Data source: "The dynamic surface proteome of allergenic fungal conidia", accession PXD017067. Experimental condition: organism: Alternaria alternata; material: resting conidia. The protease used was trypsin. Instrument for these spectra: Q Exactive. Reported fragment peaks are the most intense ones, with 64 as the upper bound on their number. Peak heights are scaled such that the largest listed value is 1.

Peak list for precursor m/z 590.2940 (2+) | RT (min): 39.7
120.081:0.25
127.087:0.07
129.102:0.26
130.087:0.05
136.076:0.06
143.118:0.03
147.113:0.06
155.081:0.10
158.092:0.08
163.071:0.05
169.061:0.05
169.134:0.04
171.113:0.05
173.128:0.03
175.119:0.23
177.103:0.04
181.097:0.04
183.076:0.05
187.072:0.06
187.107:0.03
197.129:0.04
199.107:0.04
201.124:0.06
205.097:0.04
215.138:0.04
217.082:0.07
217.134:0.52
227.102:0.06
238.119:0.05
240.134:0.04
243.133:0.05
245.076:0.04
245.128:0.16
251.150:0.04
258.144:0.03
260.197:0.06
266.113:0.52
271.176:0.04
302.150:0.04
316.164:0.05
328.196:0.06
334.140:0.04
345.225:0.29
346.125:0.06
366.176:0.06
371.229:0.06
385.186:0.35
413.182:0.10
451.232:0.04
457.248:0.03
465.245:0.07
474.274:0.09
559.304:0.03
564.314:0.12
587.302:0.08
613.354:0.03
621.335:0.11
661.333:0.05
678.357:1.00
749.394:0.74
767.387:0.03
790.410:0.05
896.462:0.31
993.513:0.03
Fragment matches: y1 (175.119), y3 (345.225), y5 (621.335), y6 (678.357), y7 (749.394), y8 (896.462), y9 (993.513), b2 (187.072), y1-17 (158.092), y2-17 (271.176), y3-17 (328.196), y6-17 (661.333), b2-18 (169.061), b3-18 (266.113), b4-18 (413.182), int(GP-28) (127.087), int(GL-28) (143.118), int(GP) (155.081), int(GL) (171.113), int(GF-28) (177.103), int(GF) (205.097), int(PF-28) (217.134), int(PF) (245.128), int(GPF) (302.150), int(PFA) (316.164), int(GFE) (334.140), F immonium (120.081)
Potential peptides:
  EGPFAGFEGLR | 99%
Calculated mass: 1178.5720 Da; Precursor error: +1.2 ppm; Share of listed intensity explained: 68%; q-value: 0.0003; Precursor neutral mass: 1178.573 Da